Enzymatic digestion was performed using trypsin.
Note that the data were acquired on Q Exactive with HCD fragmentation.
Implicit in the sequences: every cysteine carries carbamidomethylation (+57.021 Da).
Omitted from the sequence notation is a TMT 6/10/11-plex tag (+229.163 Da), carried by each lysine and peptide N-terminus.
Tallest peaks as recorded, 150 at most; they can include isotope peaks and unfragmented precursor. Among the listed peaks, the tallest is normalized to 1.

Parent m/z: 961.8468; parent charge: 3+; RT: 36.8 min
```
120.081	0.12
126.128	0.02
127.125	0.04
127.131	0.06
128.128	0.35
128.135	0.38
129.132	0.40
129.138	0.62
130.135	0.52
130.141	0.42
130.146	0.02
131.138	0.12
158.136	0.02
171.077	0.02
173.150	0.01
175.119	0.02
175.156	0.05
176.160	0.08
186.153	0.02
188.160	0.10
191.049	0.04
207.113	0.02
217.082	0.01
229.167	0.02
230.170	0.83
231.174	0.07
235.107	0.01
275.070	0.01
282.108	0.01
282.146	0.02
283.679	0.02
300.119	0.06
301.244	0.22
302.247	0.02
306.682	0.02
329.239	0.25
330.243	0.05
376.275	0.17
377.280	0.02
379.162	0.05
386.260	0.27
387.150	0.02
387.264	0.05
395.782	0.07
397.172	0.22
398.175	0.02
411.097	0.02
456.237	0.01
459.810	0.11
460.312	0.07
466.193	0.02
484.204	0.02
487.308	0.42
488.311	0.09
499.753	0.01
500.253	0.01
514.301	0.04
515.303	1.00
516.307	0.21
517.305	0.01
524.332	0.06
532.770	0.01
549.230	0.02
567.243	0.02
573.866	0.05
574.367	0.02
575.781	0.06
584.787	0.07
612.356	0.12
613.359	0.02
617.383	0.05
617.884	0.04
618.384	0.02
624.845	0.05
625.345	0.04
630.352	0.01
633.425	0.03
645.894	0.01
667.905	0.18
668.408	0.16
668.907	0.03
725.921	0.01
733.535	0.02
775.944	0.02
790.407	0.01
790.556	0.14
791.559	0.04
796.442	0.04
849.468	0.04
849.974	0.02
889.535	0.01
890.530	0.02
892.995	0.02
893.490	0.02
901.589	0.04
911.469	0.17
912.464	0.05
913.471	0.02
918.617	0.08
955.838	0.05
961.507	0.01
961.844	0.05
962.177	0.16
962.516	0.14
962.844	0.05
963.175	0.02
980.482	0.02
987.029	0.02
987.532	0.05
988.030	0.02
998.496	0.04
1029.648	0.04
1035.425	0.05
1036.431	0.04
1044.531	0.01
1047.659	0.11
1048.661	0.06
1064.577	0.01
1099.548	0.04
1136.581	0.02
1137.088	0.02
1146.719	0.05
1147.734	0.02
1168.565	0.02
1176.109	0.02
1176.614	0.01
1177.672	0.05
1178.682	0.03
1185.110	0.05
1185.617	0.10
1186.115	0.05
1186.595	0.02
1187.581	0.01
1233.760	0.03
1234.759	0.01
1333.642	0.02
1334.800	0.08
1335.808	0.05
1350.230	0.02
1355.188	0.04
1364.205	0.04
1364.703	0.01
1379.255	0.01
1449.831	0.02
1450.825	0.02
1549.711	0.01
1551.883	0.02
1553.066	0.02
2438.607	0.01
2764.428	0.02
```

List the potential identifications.
- VGEPPSDSTSFTDTSVEQGKK: confident, 99%

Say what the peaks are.
- Imm-F, 120.081
- reporter, 126.128
- reporter, 127.125
- reporter, 127.131
- reporter, 128.128
- reporter, 128.135
- reporter, 129.132
- reporter, 129.138
- reporter, 130.135
- reporter, 130.141
- reporter, 130.146
- reporter, 131.138
- int SF-CO, 207.113
- int TD, 217.082
- cleaved tag, 230.170
- cleaved tag iso1, 231.174
- int SF, 235.107
- int PSD-H2O, 282.108
- int PPS, 282.146
- int PSD, 300.119
- a(1), 301.244
- a(1) iso1, 302.247
- b(1), 329.239
- b(1) iso1, 330.243
- y(1), 376.275
- y(1) iso1, 377.280
- b(2), 386.260
- int PSDS, 387.150
- b(2) iso1, 387.264
- y(3)++, 395.782
- int PPSD, 397.172
- int PPSD iso1, 398.175
- y(4)++, 459.810
- y(4)++ iso1, 460.312
- int PPSDS, 484.204
- a(3), 487.308
- a(3) iso1, 488.311
- b(3), 515.303
- b(3) iso1, 516.307
- b(3) iso2, 517.305
- y(5)++, 524.332
- y(6)++, 573.866
- y(6)++ iso1, 574.367
- b(4), 612.356
- b(4) iso1, 613.359
- y(7)++, 617.383
- y(7)++ iso1, 617.884
- y(7)++ iso2, 618.384
- y(8)++, 667.905
- y(8)++ iso1, 668.408
- y(8)++ iso2, 668.907
- y(2), 733.535
- y(10)++, 775.944
- y(3), 790.556
- y(3) iso1, 791.559
- b(6), 796.442
- y(11)++, 849.468
- y(11)++ iso1, 849.974
- y(12)++, 892.995
- y(12)++ iso1, 893.490
- y(4)-NH3, 901.589
- b(7), 911.469
- y(4), 918.617
- p-H2O+++, 955.838
- p+++, 961.844
- p+++ iso1, 962.177
- p+++ iso2, 962.516
- p+++ iso3, 962.844
- b(8)-H2O, 980.482
- y(14)++, 987.029
- b(8), 998.496
- y(5)-H2O, 1029.648
- y(5), 1047.659
- y(5) iso1, 1048.661
- b(9), 1099.548
- y(17)++, 1136.581
- y(17)++ iso1, 1137.088
- y(6), 1146.719
- b(10)-H2O, 1168.565
- y(18)-H2O++, 1176.109
- y(18)-H2O++ iso1, 1176.614
- y(18)++, 1185.110
- y(18)++ iso1, 1185.617
- y(18)++ iso2, 1186.115
- y(7), 1233.760
- y(7) iso1, 1234.759
- b(11), 1333.642
- y(8), 1334.800
- y(8) iso1, 1335.808
- y(9), 1449.831
- y(9) iso1, 1450.825
- b(13), 1549.711

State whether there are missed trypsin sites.
1, located after K20.